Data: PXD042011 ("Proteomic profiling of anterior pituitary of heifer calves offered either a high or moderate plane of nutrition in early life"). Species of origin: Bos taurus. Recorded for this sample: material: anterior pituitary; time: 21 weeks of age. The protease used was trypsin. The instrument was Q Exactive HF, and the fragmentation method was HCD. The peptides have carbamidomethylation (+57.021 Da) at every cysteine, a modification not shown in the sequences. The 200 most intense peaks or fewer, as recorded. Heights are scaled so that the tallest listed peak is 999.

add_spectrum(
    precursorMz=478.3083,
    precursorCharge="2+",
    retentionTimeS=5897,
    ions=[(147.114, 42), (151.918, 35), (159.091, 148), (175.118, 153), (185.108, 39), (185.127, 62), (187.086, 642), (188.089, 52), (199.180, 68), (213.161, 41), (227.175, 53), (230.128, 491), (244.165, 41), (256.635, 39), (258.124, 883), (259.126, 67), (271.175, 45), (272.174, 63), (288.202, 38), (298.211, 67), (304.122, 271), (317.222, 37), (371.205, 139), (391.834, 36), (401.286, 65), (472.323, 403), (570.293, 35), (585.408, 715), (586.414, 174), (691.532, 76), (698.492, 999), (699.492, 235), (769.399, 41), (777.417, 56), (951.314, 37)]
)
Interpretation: AWLLALLR, very strong, 99%
Formula: C47H78N12O9; Calculated mass: 954.6015 Da; Mass error: +0.6 ppm; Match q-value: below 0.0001; Neutral mass: 954.602 Da; Stretches of unproven order: A1-W2
What each peak is: 175.118 -> y1 +R | 288.202 -> y2 +L | 401.286 -> y3 +L | 472.323 -> y4 +A | 585.408 -> y5 +L | 698.492 -> y6 +L | 258.124 -> b2 +AW | 371.205 -> b3 +L | 271.175 -> y2-17 | 230.128 -> a2 | 185.127 -> int LA | 199.180 -> int LL-28 | 227.175 -> int LL | 298.211 -> int LLA | 159.091 -> immonium W | 259.126 -> b2 iso1 | 586.414 -> y5 iso1 | 699.492 -> y6 iso1